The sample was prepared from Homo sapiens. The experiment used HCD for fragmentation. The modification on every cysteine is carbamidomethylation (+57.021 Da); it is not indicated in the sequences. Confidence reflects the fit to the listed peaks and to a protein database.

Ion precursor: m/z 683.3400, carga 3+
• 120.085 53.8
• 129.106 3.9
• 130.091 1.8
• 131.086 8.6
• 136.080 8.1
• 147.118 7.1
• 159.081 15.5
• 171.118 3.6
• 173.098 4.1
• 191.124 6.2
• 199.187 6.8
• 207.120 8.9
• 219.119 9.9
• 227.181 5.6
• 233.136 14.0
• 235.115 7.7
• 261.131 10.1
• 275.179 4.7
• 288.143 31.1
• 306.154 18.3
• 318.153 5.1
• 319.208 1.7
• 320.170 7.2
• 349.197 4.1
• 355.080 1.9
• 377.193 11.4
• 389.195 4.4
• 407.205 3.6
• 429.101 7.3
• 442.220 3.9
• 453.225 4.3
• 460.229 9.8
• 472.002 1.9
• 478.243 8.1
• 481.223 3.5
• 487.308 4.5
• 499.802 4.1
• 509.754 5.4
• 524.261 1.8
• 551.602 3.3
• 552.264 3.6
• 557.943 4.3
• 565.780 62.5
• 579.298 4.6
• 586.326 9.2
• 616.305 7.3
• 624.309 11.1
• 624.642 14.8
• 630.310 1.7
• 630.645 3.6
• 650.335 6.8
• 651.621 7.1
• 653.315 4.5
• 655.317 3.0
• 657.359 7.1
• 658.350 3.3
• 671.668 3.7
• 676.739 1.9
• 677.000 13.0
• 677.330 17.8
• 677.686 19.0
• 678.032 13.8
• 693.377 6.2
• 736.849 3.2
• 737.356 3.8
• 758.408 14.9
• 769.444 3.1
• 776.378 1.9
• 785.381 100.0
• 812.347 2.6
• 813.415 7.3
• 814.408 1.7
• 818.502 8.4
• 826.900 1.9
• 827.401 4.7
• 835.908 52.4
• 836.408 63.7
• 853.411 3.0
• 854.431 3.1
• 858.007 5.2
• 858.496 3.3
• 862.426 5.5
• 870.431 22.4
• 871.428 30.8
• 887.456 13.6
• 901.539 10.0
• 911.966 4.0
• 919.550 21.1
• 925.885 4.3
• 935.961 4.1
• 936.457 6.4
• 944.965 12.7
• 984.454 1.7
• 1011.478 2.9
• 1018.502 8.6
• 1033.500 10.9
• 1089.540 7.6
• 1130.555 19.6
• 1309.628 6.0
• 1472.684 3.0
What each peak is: 836.408 [y(15) 2+], 936.457 [y(17)-H2O 2+], 677.330 [precursor-H2O 3+]
Top candidate: ASFATPYGYAMETAKQKAL
Confidence: 60%